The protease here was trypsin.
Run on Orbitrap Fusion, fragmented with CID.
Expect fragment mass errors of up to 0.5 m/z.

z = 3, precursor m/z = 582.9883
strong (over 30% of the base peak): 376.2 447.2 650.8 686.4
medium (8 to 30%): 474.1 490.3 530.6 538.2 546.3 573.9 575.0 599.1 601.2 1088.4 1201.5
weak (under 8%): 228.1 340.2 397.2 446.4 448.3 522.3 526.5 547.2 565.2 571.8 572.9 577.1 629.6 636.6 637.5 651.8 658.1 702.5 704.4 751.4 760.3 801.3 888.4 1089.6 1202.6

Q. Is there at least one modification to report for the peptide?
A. Yes. Modification list: carbamidomethylation on C8 and a TMT 6/10/11-plex tag on K13.

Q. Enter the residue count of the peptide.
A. A total of 13 residues.

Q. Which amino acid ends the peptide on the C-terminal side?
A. Lysine, K.

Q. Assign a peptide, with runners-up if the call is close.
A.
1. NILEESLC[Carbamidomethyl]ELVAK[TMT6plex] (99%)

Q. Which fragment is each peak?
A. [(228.1, "b2"), (376.2, "y1"), (447.2, "y2"), (448.3, "y2 iso1"), (522.3, "y7-H2O++"), (546.3, "y3"), (547.2, "y3 iso1"), (577.1, "parent-H2O+++"), (599.1, "b5"), (601.2, "b10++"), (650.8, "b11++"), (686.4, "b12++ or b6"), (751.4, "y11-H2O++"), (760.3, "y11++"), (1088.4, "b9"), (1089.6, "b9 iso1"), (1201.5, "b10"), (1202.6, "b10 iso1")]

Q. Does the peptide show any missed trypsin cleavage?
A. None were missed.